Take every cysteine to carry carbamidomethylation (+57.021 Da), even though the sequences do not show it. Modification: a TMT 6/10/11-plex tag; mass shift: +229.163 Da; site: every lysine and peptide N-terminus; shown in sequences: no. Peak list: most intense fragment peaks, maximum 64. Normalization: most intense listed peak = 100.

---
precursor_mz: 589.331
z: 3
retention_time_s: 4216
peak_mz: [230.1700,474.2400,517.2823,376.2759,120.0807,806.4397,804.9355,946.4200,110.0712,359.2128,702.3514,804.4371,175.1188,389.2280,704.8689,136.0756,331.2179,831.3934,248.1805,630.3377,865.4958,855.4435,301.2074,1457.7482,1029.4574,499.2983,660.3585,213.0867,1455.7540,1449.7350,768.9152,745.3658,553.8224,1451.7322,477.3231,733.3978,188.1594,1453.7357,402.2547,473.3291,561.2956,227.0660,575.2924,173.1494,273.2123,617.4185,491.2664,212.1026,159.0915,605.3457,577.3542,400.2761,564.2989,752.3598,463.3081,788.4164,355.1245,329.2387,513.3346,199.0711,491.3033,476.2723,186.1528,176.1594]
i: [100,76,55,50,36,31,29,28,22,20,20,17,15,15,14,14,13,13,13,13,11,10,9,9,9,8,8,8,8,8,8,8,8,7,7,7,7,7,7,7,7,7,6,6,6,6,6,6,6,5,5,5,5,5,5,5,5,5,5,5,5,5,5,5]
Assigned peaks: 376.28 = y1 | 617.42 = y3 | 865.50 = y5 | 553.82 = y7²⁺ | 733.40 = y10²⁺ | 301.21 = b1 | 400.28 = b2 | 660.36 = b4 | 788.42 = b5 | 273.21 = a1 | 230.17 = tag ion
Peptide: AVMEQIPEIQK with a sodium ion in place of a proton (+21.982 Da) (unlocalised)
Probability correct: 0.40
Competing matches: none
Precursor neutral mass: 1764.971 Da

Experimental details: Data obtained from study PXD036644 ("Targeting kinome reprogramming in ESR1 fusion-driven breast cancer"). Organisms in this study: Homo sapiens and Mus musculus. The peptides result from digestion with trypsin. Acquisition details: instrument LTQ Orbitrap, fragmentation HCD.